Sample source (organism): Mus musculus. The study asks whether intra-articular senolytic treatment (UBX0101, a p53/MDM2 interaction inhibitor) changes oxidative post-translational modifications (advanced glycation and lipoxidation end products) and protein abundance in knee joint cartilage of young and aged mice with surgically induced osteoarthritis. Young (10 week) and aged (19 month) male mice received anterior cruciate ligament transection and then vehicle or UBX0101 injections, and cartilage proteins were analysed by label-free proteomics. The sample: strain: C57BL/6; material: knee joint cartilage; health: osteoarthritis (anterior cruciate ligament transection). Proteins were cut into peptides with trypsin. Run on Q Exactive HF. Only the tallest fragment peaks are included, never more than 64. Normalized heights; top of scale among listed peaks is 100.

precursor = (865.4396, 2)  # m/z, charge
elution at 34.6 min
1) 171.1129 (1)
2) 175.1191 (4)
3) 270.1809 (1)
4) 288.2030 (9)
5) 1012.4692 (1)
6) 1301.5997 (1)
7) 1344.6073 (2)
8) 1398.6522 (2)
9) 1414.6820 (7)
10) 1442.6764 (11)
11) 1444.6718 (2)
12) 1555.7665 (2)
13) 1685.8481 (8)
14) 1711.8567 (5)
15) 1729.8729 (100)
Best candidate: VAVVTYNNEVTTEIR, carrying a sodium ion in place of a proton (+21.982 Da) at an undetermined site (40%)
Observed mass: 1728.865 Da
Peak assignments: 171.1129 [b2], 175.1191 [y1], 270.1809 [b3], 288.2030 [y2], 1012.4692 [b9], 1344.6073 [y11-17], 1414.6820 [a13], 1442.6764 [b13], 1555.7665 [b14], 1729.8729 [precursor]